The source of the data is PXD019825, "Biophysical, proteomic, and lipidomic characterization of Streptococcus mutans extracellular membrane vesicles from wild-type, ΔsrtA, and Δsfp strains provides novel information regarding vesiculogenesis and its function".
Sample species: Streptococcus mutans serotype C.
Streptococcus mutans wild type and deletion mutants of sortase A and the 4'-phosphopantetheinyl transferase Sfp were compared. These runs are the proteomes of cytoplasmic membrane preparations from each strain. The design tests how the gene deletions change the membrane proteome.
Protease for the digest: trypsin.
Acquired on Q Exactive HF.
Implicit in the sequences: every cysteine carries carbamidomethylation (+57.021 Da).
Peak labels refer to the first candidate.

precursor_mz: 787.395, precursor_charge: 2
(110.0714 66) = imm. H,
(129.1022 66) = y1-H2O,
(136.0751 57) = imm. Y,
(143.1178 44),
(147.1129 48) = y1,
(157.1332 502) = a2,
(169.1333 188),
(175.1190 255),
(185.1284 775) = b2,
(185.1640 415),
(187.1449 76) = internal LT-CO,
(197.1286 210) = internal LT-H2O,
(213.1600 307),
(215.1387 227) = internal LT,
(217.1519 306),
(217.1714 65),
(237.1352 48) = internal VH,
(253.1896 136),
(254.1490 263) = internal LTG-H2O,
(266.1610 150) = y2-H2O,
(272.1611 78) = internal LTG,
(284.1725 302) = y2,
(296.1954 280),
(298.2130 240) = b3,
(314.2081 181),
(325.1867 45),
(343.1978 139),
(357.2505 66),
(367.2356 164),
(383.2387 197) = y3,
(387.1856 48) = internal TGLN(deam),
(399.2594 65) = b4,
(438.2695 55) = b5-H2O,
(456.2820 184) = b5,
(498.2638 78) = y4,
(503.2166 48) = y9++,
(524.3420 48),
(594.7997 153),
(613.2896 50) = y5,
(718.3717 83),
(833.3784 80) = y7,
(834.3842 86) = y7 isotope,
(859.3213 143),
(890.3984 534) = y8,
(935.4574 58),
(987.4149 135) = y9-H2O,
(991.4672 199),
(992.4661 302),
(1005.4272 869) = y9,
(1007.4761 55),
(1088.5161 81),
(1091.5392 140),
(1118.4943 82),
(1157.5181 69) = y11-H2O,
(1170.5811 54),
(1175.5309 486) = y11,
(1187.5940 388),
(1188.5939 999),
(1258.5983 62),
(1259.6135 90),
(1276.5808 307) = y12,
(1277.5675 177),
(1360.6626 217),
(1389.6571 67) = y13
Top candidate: ALLTGLN(deam)GGYDDVHK [secure, 99%]
Share of listed intensity explained: 52%
Observed mass: 1572.775 Da